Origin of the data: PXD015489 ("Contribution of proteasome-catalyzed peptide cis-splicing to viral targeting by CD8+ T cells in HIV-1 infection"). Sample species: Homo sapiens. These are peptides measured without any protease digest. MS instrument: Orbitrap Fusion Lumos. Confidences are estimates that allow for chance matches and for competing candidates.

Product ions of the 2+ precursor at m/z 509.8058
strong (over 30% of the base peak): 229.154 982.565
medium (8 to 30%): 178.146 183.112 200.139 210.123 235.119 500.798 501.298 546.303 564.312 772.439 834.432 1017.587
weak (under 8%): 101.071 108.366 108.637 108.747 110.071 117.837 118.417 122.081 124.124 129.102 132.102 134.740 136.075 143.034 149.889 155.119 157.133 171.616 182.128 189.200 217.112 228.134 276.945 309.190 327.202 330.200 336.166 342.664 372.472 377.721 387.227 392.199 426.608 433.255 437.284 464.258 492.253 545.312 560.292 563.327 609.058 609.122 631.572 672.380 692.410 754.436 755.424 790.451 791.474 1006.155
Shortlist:
* QVVKPHTPL, probability 99%
PTMs: none | Formula: C47H79N13O12 | Theoretical neutral mass: 1017.5971 Da | Precursor mass error: -0.1 ppm | Intensity explained: 50% | Bonds covered: 6 of 8 | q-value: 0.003 | Organism: Homo sapiens | Residues whose order the peaks leave open: Q1-V2, P5-H6
Ion assignments:
101.071 a1
110.071 imm. H
132.102 y1
200.139 a2
210.123 b2-H2O
228.134 b2
229.154 y2
235.119 internal PH
309.190 b3-H2O
327.202 b3
330.200 y3
336.166 internal PHT
437.284 b4-H2O
464.258 internal KPHT
500.798 precursor-H2O++
546.303 y5-H2O
564.312 y5
672.380 b6-NH3
692.410 y6
772.439 b7-H2O
790.451 b7
791.474 y7